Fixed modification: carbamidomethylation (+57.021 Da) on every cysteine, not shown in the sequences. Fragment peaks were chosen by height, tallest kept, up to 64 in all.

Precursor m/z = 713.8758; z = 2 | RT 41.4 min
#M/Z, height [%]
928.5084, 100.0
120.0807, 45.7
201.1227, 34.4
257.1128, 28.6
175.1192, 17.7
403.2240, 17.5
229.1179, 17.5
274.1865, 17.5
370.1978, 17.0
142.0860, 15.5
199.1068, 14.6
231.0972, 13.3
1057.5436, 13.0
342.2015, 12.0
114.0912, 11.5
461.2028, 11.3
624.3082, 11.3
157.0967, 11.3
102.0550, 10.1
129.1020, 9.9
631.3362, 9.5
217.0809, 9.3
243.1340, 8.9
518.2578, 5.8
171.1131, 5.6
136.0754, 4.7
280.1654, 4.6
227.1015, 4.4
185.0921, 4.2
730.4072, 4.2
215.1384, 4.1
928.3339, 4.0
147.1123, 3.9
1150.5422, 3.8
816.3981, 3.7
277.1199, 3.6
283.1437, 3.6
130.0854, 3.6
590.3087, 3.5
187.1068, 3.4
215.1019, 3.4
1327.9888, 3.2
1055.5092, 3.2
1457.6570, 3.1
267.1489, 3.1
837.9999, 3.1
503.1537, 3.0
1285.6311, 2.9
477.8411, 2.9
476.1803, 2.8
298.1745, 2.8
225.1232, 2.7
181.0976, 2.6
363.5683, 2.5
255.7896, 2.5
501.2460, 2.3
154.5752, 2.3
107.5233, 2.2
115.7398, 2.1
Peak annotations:
175.1192  y1+ +R
274.1865  y2+ +V
403.2240  y3+ +E
518.2578  y4+ +D
631.3362  y5+ +I
730.4072  y6+ +V
928.5084  y8+ +PT
1057.5436  y9+ +E
142.0860  b1+ +[+42.0106]-V
257.1128  b2+ +D
370.1978  b3+ +L
114.0912  a1+
229.1179  a2+
342.2015  a3+
171.1131  internal PT-CO
181.0976  internal PT-H2O
199.1068  internal PT
201.1227  internal TV
215.1384  internal LE-CO
225.1232  internal LE-H2O
227.1015  internal EP
243.1340  internal LE
280.1654  internal PTV-H2O
298.1745  internal PTV
102.0550  immonium E
First choice: [+42.0106]-VDLEPTVIDEVR
Posterior probability: 99%
Alternative assignments: none
Molecular formula: C62H103N15O23
Mass error: +1.3 ppm
Order not shown by the fragments: P5-T6

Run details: The specimen is from Homo sapiens. The sample: run type: fraction series; material: post-mortem brain tissue; clinical group: dementia; fraction: ERLIC fraction 17. Peptide fragmentation: HCD.